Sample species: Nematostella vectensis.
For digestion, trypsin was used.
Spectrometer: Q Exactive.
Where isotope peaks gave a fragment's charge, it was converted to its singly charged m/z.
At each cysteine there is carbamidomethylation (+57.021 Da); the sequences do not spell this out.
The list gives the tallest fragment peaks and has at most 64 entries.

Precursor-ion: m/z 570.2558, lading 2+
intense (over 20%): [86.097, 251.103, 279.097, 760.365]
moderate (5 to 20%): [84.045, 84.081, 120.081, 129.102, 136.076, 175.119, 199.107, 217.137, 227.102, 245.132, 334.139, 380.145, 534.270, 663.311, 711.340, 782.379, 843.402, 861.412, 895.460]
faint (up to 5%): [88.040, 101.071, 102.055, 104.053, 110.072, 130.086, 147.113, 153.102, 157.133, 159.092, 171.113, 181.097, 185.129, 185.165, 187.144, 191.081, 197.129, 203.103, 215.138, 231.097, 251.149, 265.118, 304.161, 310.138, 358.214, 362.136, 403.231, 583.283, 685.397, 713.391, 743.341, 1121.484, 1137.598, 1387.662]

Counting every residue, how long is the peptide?
Number of residues: 9.

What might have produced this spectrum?
DYTPEMVER (almost certain, 99%)

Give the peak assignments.
- y1 +R, 175.119
- y2 +E, 304.161
- y3 +V, 403.231
- y4 +M, 534.270
- y5 +E, 663.311
- y6 +P, 760.365
- y7 +T, 861.412
- b2 +DY, 279.097
- b3 +T, 380.145
- y6-NH3, 743.341
- y7-H2O, 843.402
- b3-H2O, 362.136
- a1, 88.040
- a2, 251.103
- TP-CO internal, 171.113
- TP-H2O internal, 181.097
- TP internal, 199.107
- PE internal, 227.102
- YT internal, 265.118
- imm E-H2O, 84.045
- imm E, 102.055
- imm M, 104.053
- imm Y, 136.076

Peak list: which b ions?
b2 and b3.

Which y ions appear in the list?
y1, y2, y3, y4, y5, y6 and y7.

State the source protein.
isocitrate lyase (NEMVEDRAFT_v1g179675, A7RM89), residues 17 to 25.